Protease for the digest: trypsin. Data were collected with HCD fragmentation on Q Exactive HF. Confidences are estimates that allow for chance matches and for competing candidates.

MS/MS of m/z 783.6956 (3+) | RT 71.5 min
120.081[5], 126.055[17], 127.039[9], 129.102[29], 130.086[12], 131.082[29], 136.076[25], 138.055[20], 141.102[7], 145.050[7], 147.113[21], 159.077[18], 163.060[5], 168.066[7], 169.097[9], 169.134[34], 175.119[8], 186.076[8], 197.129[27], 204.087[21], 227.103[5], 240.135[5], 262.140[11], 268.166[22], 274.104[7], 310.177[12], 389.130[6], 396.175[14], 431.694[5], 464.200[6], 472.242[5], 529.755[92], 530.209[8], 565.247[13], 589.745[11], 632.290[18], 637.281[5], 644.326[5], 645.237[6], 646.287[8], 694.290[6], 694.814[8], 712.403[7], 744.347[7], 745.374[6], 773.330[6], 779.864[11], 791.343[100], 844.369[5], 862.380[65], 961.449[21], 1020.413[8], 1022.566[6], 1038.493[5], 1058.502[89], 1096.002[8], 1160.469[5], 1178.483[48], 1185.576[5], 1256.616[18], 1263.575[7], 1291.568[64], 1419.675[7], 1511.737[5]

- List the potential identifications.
  SADDSATTAKDDIPVAPETSDDK
Assignment confidence: 99%

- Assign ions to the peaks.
  129.102: y1-H2O
130.086: y1-NH3
131.082: a2
141.102: internal-AP-CO
147.113: y1
159.077: b2
169.097: internal-AP
169.134: internal-PV-CO
197.129: internal-PV
227.103: internal-PE
262.140: y2
268.166: internal-PVA
274.104: b3
389.130: b4
396.175: y7++
431.694: y8++
464.200: y4
472.242: internal-KDDI
529.755: y10++
530.209: internal-PETSD
565.247: y5
589.745: b12++
637.281: b13-H2O++
645.237: internal-PETSDD
646.287: b13++
694.290: y6
694.814: b14++
744.347: b15++
773.330: y7-H2O
779.864: b16++
791.343: y7
844.369: y8-H2O
862.380: y8
961.449: y9
1038.493: y20++
1058.502: y10
1096.002: y21++
1160.469: b12-H2O
1178.483: b12
1263.575: a13
1291.568: b13
1511.737: y14-H2O

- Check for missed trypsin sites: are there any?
  Yes; the enzyme missed 1, after K10.

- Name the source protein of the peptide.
  Uncharacterized protein (778506, A0A8R2GCP9), residues 239 to 261.

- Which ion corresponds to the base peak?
  The peak at m/z 791.343 is assigned to y7, which represents the last 7 residues (PETSDDK), charge 1+.